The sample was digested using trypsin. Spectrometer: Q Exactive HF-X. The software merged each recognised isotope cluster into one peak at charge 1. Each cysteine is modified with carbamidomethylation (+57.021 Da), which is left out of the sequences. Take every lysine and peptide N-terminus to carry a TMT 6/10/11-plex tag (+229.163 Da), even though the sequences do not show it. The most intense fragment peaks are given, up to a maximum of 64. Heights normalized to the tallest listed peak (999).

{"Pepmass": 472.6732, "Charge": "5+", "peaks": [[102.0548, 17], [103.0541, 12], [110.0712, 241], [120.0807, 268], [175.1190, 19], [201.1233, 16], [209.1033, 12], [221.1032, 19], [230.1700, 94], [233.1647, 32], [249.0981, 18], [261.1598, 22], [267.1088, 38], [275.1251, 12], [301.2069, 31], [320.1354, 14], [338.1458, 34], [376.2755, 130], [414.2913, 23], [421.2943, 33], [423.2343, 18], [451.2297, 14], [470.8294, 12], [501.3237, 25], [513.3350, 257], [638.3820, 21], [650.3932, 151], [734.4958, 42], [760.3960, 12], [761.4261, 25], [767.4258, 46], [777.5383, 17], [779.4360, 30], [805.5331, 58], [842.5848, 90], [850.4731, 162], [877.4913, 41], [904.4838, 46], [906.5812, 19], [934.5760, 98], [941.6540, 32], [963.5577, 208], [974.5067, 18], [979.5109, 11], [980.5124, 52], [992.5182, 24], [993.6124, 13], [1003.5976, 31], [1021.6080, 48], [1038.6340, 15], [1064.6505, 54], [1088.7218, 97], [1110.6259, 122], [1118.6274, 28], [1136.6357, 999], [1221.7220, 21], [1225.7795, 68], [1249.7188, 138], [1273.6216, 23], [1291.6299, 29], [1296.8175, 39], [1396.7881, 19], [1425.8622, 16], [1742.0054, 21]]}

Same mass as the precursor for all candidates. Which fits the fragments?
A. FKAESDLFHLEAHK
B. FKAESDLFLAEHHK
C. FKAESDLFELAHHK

Candidate B, FKAESDLFLAEHHK.

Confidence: confident
Marked peaks:
102.0548 → E immonium
110.0712 → H immonium
120.0807 → F immonium
230.1700 → whole tag
233.1647 → int LF-CO
249.0981 → int EH-H2O
261.1598 → int LF
267.1088 → int EH
275.1251 → int HH
320.1354 → int AEH-H2O
338.1458 → int AEH
376.2755 → y1
451.2297 → int LAEH
513.3350 → y2
650.3932 → y3
734.4958 → b2
761.4261 → y4-H2O
777.5383 → a3
779.4360 → y4
805.5331 → b3
850.4731 → y5
906.5812 → a4
934.5760 → b4
963.5577 → y6
993.6124 → a5
1003.5976 → b5-H2O
1021.6080 → b5
1110.6259 → y7
1118.6274 → b6-H2O
1136.6357 → b6
1221.7220 → a7
1249.7188 → b7
1396.7881 → b8